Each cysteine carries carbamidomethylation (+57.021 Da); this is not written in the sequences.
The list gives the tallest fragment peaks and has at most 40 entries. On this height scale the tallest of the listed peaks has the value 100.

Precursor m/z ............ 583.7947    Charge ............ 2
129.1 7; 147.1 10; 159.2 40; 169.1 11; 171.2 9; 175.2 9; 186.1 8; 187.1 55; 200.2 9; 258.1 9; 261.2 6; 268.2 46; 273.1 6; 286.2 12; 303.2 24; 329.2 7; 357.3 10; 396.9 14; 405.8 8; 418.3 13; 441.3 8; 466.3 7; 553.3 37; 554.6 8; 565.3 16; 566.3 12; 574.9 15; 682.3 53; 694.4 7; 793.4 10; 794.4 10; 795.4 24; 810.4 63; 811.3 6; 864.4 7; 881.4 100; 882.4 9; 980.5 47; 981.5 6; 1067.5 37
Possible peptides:
* VSVAQESYGAR: near certain
Mods: none; Formula: C49H79N15O18; Mass error: +1.8 ppm; Backbone bonds with an ion: 9 of 10; Organism: Salmonella phage; Observed mass: 1165.575 Da
Labelled peaks:
129.1 7 n/a; 147.1 10 n/a; 159.2 40 a2; 169.1 11 b2-H2O; 171.2 9 n/a; 175.2 9 y1; 186.1 8 n/a; 187.1 55 b2; 200.2 9 n/a; 258.1 9 a3; 261.2 6 n/a; 268.2 46 b3-H2O; 273.1 6 n/a; 286.2 12 b3; 303.2 24 y3; 329.2 7 a4; 357.3 10 b4; 396.9 14 y7-H2O^2; 405.8 8 y7^2; 418.3 13 n/a; 441.3 8 y8^2; 466.3 7 y4; 553.3 37 y5; 554.6 8 n/a; 565.3 16 n/a; 566.3 12 n/a; 574.9 15 prec-H2O^2; 682.3 53 y6; 694.4 7 n/a; 793.4 10 y7-NH3; 794.4 10 n/a; 795.4 24 n/a; 810.4 63 y7; 811.3 6 y7 iso1; 864.4 7 n/a; 881.4 100 y8; 882.4 9 y8 iso1; 980.5 47 y9; 981.5 6 y9 iso1; 1067.5 37 y10

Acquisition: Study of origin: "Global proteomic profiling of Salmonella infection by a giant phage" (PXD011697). Taxon: Salmonella phage SPN3US. The sample: material: cells; medium: M9CA medium with glucose. Protease: trypsin. Mass spectrometer used: Orbitrap Fusion Lumos. Fragment masses are of low resolution, good to about 0.5 m/z.